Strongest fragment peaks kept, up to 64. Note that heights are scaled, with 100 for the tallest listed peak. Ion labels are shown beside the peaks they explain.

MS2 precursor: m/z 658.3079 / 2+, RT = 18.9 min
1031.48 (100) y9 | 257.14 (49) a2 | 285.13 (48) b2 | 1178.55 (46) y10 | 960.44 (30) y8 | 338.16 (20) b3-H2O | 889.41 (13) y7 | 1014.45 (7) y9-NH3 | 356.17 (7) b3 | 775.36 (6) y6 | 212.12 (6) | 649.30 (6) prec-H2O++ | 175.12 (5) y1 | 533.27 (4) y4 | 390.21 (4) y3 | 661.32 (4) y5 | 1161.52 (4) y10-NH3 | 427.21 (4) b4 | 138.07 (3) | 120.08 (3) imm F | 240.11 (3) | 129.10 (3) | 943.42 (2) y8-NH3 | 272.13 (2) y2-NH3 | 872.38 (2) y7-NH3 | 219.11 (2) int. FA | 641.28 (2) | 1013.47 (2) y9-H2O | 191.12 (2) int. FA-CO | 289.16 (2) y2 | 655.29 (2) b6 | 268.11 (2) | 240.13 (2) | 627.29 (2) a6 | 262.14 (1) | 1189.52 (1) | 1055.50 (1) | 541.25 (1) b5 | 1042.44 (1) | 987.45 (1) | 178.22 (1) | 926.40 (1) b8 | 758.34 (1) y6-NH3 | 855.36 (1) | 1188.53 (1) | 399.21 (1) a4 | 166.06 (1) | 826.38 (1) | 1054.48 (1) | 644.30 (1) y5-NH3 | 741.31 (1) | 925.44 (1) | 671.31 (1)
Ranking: {"HFAANNQE[Methyl]TNR": 0.90}
Modified residues: methylation on E8 | Molecular formula: C54H82N20O19 | Backbone bonds with an ion: 10 of 10 | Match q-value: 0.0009 | Protein match: Candidate beta-glucosidase Glycoside hydrolase family 3 (Fjoh_3392, A5FEF5) | Protein positions: 233-243 | Measured neutral mass: 1314.601 Da

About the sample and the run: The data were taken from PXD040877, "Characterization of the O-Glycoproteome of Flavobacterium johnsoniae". Taxonomy: Flavobacterium johnsoniae UW101. The sample: strain: UW101; material: soluble fraction; extract: SDS-PAGE gel bands, trypsin digest. Peptides were produced with trypsin as the protease. For these measurements the instrument was Orbitrap Fusion Lumos.